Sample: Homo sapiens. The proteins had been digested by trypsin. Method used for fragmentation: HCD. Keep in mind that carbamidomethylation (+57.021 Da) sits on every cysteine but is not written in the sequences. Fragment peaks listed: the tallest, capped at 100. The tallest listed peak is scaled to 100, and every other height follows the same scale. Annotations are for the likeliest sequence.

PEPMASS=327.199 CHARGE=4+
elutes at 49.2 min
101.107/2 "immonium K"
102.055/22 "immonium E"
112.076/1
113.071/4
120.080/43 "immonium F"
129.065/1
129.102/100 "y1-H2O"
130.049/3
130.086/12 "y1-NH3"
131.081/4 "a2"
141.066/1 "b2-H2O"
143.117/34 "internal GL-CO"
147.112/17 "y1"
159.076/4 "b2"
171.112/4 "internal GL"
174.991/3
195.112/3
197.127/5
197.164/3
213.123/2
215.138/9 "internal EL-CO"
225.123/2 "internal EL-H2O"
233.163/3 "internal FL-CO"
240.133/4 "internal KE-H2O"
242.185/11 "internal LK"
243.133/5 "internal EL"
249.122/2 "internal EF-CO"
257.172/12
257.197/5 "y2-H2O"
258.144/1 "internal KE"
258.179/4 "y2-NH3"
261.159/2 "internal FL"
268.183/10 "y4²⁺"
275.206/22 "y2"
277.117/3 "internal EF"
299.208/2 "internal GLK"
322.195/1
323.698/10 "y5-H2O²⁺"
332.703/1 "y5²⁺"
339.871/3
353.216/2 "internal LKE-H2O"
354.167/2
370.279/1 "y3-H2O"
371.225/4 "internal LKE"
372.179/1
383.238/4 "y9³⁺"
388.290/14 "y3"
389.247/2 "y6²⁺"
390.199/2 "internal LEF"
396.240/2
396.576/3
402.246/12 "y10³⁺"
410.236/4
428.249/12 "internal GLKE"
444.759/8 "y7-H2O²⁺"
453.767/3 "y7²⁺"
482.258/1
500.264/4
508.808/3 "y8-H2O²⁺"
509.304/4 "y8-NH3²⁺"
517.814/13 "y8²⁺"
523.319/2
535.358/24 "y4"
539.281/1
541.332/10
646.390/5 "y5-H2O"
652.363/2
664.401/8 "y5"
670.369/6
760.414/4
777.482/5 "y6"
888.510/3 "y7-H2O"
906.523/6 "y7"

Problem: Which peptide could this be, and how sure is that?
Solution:
- TGLKELEFLKK	confident

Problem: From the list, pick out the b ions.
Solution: b2.